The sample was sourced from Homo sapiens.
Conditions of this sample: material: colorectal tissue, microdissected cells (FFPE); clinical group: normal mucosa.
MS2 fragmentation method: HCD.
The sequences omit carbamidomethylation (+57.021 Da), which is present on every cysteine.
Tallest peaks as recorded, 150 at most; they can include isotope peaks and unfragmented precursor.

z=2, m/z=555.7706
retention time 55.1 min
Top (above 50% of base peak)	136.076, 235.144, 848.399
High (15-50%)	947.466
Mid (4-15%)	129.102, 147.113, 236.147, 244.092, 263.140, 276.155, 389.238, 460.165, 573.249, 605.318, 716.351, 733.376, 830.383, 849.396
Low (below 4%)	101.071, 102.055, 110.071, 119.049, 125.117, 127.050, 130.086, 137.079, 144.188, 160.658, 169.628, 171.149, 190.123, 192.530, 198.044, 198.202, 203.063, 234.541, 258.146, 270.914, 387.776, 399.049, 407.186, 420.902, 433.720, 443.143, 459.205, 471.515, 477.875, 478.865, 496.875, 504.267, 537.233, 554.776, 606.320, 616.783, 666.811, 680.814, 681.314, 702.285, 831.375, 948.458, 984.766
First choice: YVDQTDLEK
Estimated probability: 0.99
PTMs: none
Precursor error: +2.3 ppm
Source protein: Hydroxymethylglutaryl-CoA synthase, mitochondrial (HMGCS2, P54868)
Residues: 67-75
Residues the ladder does not order: none
Fragment matches: 101.071 = immonium Q, 102.055 = immonium E, 129.102 = y1-18, 130.086 = y1-17, 136.076 = immonium Y, 137.079 = immonium Y M+1, 147.113 = y1, 235.144 = a2, 236.147 = a2 M+1, 244.092 = int. DQ, 258.146 = y2-18, 263.140 = b2, 276.155 = y2, 389.238 = y3, 460.165 = int. DQTD, 504.267 = y4, 605.318 = y5, 606.320 = y5 M+1, 716.351 = y6-17, 733.376 = y6, 830.383 = y7-18, 831.375 = y7-17, 848.399 = y7, 849.396 = y7 M+1, 947.466 = y8